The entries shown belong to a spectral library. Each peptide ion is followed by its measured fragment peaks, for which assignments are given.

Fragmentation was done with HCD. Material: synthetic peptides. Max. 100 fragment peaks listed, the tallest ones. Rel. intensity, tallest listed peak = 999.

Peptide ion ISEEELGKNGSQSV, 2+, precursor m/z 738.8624
1) 173.129,24 [a2]
2) 183.113,21 [b2-H2O]
3) 186.123,19 [int. GK]
4) 201.124,77 [b2]
5) 205.118,284 [y2]
6) 216.098,30 [int. SQ]
7) 217.082,21 [int. SE]
8) 259.092,38 [int. EE]
9) 312.155,108 [b3-H2O]
10) 315.167,38 [y3-H2O]
11) 316.150,24 [y3-NH3]
12) 330.166,53 [b3]
13) 333.177,107 [y3]
14) 346.125,52 [int. SEE]
15) 360.151,16 [int. GSQS]
16) 372.178,29 [int. EEL]
17) 388.132,32 [int. EEE]
18) 420.210,40 [y4]
19) 431.214,30 [a4]
20) 441.200,30 [b4-H2O]
21) 457.160,22
22) 459.210,172 [b4]
23) 475.166,85 [int. SEEE]
24) 477.229,54 [y5]
25) 554.279,25
26) 560.255,45 [a5]
27) 563.775,15 [b11-H2O^2]
28) 570.241,116 [b5-H2O]
29) 571.254,49
30) 572.283,78
31) 573.274,29
32) 580.265,35
33) 581.294,54
34) 588.251,409 [b5]
35) 591.273,151 [y6]
36) 613.803,20
37) 614.303,22
38) 614.777,28
39) 619.291,54
40) 622.812,39
41) 623.306,23
42) 623.781,34
43) 627.802,246 [b12-H2O^2]
44) 628.793,23
45) 629.799,38 [y12-H2O^2]
46) 630.296,39 [y12-NH3^2]
47) 636.807,337 [b12^2]
48) 638.805,157 [y12^2]
49) 642.291,18
50) 645.269,27
51) 656.314,18
52) 657.813,56
53) 659.310,56
54) 662.310,20
55) 662.807,44
56) 664.316,20
57) 664.805,21
58) 666.327,54
59) 671.318,247 [b13-H2O^2]
60) 673.333,92
61) 673.812,36 [y13-NH3^2]
62) 680.323,477 [b13^2]
63) 682.321,102 [y13^2]
64) 683.326,114 [b6-H2O]
65) 685.363,29
66) 686.346,15
67) 689.327,25
68) 701.336,422 [b6]
69) 707.358,17
70) 711.843,20
71) 712.346,45
72) 712.839,36
73) 715.865,36
74) 716.358,36
75) 719.369,187 [y7]
76) 720.854,154
77) 721.351,235
78) 722.332,22
79) 729.859,650 [prec-H2O^2]
80) 730.355,999 [prec-NH3^2]
81) 758.362,139 [b7]
82) 772.404,25
83) 773.371,21
84) 776.390,928 [y8]
85) 872.451,24 [y9-NH3]
86) 886.452,135 [b8]
87) 889.474,361 [y9]
88) 1000.495,83 [b9]
89) 1018.519,205 [y10]
90) 1057.513,67 [b10]
91) 1126.533,22 [b11-H2O]
92) 1127.532,23 [b11-NH3]
93) 1144.548,122 [b11]
94) 1147.560,104 [y11]
95) 1255.592,25
96) 1256.577,16
97) 1272.605,171 [b12]
98) 1276.602,50 [y12]
99) 1363.632,39 [y13]
100) 1364.659,24
Est. probability: 0.99

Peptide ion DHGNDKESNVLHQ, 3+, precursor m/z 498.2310
1) 110.072,121 [immonium H]
2) 129.102,41
3) 130.050,82 [y1-NH3]
4) 141.102,13
5) 147.077,342 [y1]
6) 148.061,13
7) 173.128,12
8) 195.112,17
9) 201.123,12
10) 225.098,62 [a2]
11) 236.067,51
12) 251.150,33 [int. LH]
13) 253.093,361 [b2]
14) 267.109,12 [y2-NH3]
15) 284.135,149 [y2]
16) 310.114,34 [b3]
17) 316.625,67
18) 325.139,30 [b6-H2O^2]
19) 334.143,24 [b6^2]
20) 349.185,12 [y6^2]
21) 380.654,16
22) 381.147,23
23) 384.667,27
24) 389.659,76 [b7-H2O^2]
25) 397.219,132 [y3]
26) 398.665,122 [b7^2]
27) 424.160,15 [b4]
28) 433.176,21 [b8-H2O^2]
29) 440.543,14
30) 442.180,58 [b8^2]
31) 443.537,15
32) 449.541,88
33) 453.886,20
34) 454.216,20
35) 455.545,71
36) 459.889,284 [y12^3]
37) 463.217,20
38) 471.891,22
39) 474.237,13
40) 476.691,14
41) 476.912,43
42) 477.248,47
43) 480.549,19
44) 480.877,26
45) 481.684,14
46) 482.898,25
47) 483.232,26
48) 483.563,30
49) 486.223,45
50) 486.552,397
51) 489.717,28
52) 490.692,19 [b9-NH3^2]
53) 492.228,883 [prec-H2O^3]
54) 492.560,999 [prec-NH3^3]
55) 496.289,65 [y4]
56) 526.228,19
57) 531.218,17
58) 534.738,52
59) 535.269,15 [y9^2]
60) 535.770,17 [y9^2+i]
61) 539.185,102 [b5]
62) 539.732,13 [b10-H2O^2]
63) 540.227,46 [b10-NH3^2]
64) 544.236,15
65) 547.766,31
66) 548.736,76 [b10^2]
67) 551.295,15
68) 556.209,34
69) 556.768,12
70) 582.771,14
71) 591.282,52
72) 593.781,12
73) 595.256,19
74) 596.281,20
75) 596.624,16
76) 596.767,22 [b11-NH3^2]
77) 605.279,88 [b11^2]
78) 610.330,63 [y5]
79) 611.798,27 [y11-H2O^2]
80) 612.291,43 [y11-NH3^2]
81) 616.292,26
82) 617.263,14
83) 620.800,601 [y11^2]
84) 629.828,43
85) 651.299,37
86) 656.286,31
87) 659.809,93
88) 662.323,65
89) 664.803,55 [b12-H2O^2]
90) 667.281,55 [b6]
91) 673.808,354 [b12^2]
92) 680.339,15 [y6-NH3]
93) 682.814,76
94) 697.363,186 [y6]
95) 749.366,13
96) 808.396,12 [y7-H2O]
97) 826.406,85 [y7]
98) 957.464,20
99) 1094.522,22
100) 1209.551,56 [b11]
Est. probability: 0.99

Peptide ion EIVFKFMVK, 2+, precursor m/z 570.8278
1) 102.055,57 [a1]
2) 120.081,371 [immonium F]
3) 129.092,38
4) 129.102,853 [y1-H2O]
5) 129.113,35
6) 130.087,286 [y1-NH3]
7) 136.076,148
8) 147.113,597 [y1]
9) 159.091,40
10) 175.119,145
11) 183.149,37
12) 185.165,43
13) 189.125,36
14) 197.128,137
15) 199.180,45
16) 201.122,48
17) 210.088,39
18) 215.139,999 [a2]
19) 218.150,40
20) 219.150,71
21) 225.124,108 [b2-H2O]
22) 240.137,108
23) 242.154,42
24) 243.112,76
25) 243.138,329 [b2]
26) 245.127,50
27) 246.181,109 [y2]
28) 249.161,50
29) 258.147,80
30) 260.196,55
31) 262.118,87
32) 270.182,43
33) 275.207,57
34) 276.171,126 [int. FK]
35) 279.116,45 [int. FM]
36) 280.131,58
37) 285.145,202
38) 294.180,38
39) 298.177,57
40) 324.192,123 [b3-H2O]
41) 335.141,48
42) 342.200,75 [b3]
43) 371.701,44
44) 377.222,92 [y3]
45) 400.232,126 [y6^2]
46) 406.183,57
47) 407.213,40 [int. KFM]
48) 428.241,97
49) 449.764,307 [y7^2]
50) 451.236,73
51) 484.784,89
52) 506.280,166 [y4-H2O]
53) 506.807,72
54) 516.770,39
55) 522.312,38 [int. VFKF]
56) 524.292,238 [y4]
57) 528.243,39
58) 534.278,71
59) 542.291,85
60) 543.331,40
61) 552.789,36
62) 553.259,54
63) 554.283,76 [int. FKFM]
64) 555.299,41
65) 561.290,128
66) 561.826,475 [prec-H2O^2]
67) 562.272,225
68) 573.797,36
69) 577.333,36
70) 579.334,142
71) 606.315,45
72) 624.336,50
73) 625.348,38
74) 636.337,38
75) 652.388,263 [y5]
76) 653.342,174
77) 660.364,38
78) 693.342,127
79) 720.297,35
80) 730.417,71
81) 735.383,50
82) 742.393,359
83) 746.426,91 [b6-H2O]
84) 752.416,131
85) 753.392,42
86) 764.437,41 [b6]
87) 781.423,40
88) 799.454,555 [y6]
89) 843.507,74
90) 855.482,140
91) 856.472,98
92) 857.486,37
93) 876.527,36
94) 877.474,62 [b7-H2O]
95) 895.481,71 [b7]
96) 898.522,619 [y7]
97) 923.534,50
98) 966.554,40 [a8]
99) 968.568,42
100) 994.551,79 [b8]
Est. probability: 0.99

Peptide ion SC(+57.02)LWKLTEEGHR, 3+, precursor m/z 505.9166
1) 105.066,92
2) 120.081,13
3) 129.102,62
4) 131.082,15
5) 175.119,32 [y1]
6) 185.104,15 [y3^2]
7) 213.033,88
8) 220.075,92 [a2]
9) 235.108,11
10) 240.619,19 [y4-H2O^2]
11) 242.187,12 [int. KL]
12) 248.070,489 [b2]
13) 249.625,37 [y4^2]
14) 270.145,114
15) 298.154,13
16) 300.171,22 [int. LW]
17) 305.142,25 [y5-H2O^2]
18) 312.179,21 [y2]
19) 314.146,27 [y5^2]
20) 315.183,24 [int. WK]
21) 361.154,111 [b3]
22) 364.670,66 [y6^2]
23) 369.200,105 [y3]
24) 380.711,16
25) 394.710,16 [b6^2]
26) 421.211,28 [y7^2]
27) 423.562,17 [y10^3]
28) 428.271,12
29) 431.234,18
30) 436.229,17 [b7-H2O^2]
31) 444.564,13
32) 445.234,48 [b7^2]
33) 456.760,12
34) 470.901,18
35) 475.581,16
36) 476.251,16 [y8-H2O^2]
37) 476.907,181 [y11^3]
38) 485.260,158 [y8^2]
39) 487.243,10
40) 488.236,32
41) 491.241,17
42) 493.912,21
43) 494.241,28
44) 496.259,12
45) 496.781,26
46) 497.277,24
47) 498.243,128 [y4]
48) 499.593,16
49) 499.915,288 [prec-H2O^3]
50) 509.754,24 [b8^2]
51) 519.233,12
52) 541.352,13 [int. LWKL]
53) 547.234,38 [b4]
54) 569.293,30 [y9-H2O^2]
55) 574.277,20 [b9^2]
56) 578.300,523 [y9^2]
57) 603.318,11
58) 625.836,55 [y10-H2O^2]
59) 627.285,90 [y5]
60) 634.841,999 [y10^2]
61) 658.357,13
62) 671.317,10 [b11^2]
63) 675.325,12 [b5]
64) 714.862,32 [y11^2]
65) 728.333,53 [y6]
66) 768.388,17
67) 788.416,27 [b6]
68) 841.418,38 [y7]
69) 889.460,15 [b7]
70) 969.513,11 [y8]
71) 1018.499,15 [b8]
Est. probability: 0.99

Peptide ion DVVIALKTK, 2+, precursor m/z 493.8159
1) 127.087,19
2) 129.103,199 [y1-H2O]
3) 130.087,15 [y1-NH3]
4) 142.087,18
5) 147.113,30 [y1]
6) 169.097,21
7) 171.149,16 [int. VV-CO]
8) 185.129,38 [int. IA]
9) 185.165,191 [int. VI-CO]
10) 187.108,999 [a2]
11) 199.144,13 [int. VV]
12) 213.160,99 [int. VI]
13) 215.103,891 [b2]
14) 230.150,30 [y2-H2O]
15) 242.187,86 [int. LK]
16) 248.161,85 [y2]
17) 269.150,53
18) 284.197,94 [int. VIA]
19) 298.213,30 [int. IAL]
20) 313.224,37 [int. ALK]
21) 314.171,341 [b3]
22) 337.234,44 [y6^2]
23) 358.246,27 [y3-H2O]
24) 369.287,21
25) 376.256,127 [y3]
26) 386.769,150 [y7^2]
27) 397.282,38 [int. VIAL]
28) 414.272,37 [int. ALKT]
29) 426.308,36 [int. IALK]
30) 427.255,39 [b4]
31) 436.304,15 [y8^2]
32) 471.332,12 [y4-H2O]
33) 489.340,145 [y4]
34) 498.293,26 [b5]
35) 525.378,17
36) 527.356,47
37) 542.367,27 [y5-H2O]
38) 560.377,575 [y5]
39) 626.425,33
40) 655.451,25 [y6-H2O]
41) 673.462,541 [y6]
42) 754.520,16 [y7-H2O]
43) 772.531,369 [y7]
Est. probability: 0.99